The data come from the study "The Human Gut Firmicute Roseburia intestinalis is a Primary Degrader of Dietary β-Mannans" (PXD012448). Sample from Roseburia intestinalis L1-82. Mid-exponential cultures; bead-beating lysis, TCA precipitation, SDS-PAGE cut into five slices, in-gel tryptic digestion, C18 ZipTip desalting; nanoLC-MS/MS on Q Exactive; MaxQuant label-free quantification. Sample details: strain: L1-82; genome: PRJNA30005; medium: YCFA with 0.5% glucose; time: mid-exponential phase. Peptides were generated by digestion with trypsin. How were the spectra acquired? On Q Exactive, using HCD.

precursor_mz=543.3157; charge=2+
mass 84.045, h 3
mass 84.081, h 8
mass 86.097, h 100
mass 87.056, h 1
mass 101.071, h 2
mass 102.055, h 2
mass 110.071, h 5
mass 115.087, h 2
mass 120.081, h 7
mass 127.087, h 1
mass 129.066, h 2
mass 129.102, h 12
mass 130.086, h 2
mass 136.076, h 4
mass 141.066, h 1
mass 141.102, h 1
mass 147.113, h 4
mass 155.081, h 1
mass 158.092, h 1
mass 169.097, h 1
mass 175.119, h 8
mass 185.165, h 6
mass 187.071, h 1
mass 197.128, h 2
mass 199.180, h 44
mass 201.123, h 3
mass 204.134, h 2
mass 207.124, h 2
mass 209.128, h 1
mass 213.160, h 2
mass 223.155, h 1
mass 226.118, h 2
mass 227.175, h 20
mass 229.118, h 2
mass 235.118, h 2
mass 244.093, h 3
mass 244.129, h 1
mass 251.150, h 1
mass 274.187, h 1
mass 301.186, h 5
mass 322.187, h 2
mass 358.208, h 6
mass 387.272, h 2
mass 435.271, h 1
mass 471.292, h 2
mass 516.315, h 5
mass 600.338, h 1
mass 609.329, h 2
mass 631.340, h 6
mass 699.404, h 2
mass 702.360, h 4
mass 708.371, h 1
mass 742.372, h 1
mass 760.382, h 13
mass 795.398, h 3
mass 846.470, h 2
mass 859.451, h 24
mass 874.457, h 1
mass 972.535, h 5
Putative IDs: {"ILVEDELVR": 0.99}
Modified residues: none
Formula: C48H84N12O16
Calculated mass: 1084.6128 Da
Error: +3.7 ppm
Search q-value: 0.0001
Observed mass: 1084.617 Da
Labelled peaks: {"immonium E-H2O": 84.045, "immonium L/I": 86.097, "immonium E": 102.055, "y1-NH3": 158.092, "y1": 175.119, "internal LV-CO": 185.165, "a2": 199.180, "internal VE-CO": 201.123, "internal LV": 213.160, "b2": 227.175, "internal VE": 229.118, "y2": 274.187, "y3": 387.272, "y4": 516.315, "y5": 631.340, "y6-H2O": 742.372, "y6": 760.382, "y7": 859.451, "y8": 972.535}
Apparently also in the isolation window: LIADGADKFVEIGPGK, 3+, precursor 543.97. Ions: y1 147.113, y2 204.134, y3 301.186, y4 358.208, y5 471.292, y6 600.338, y7 699.404, y8 846.470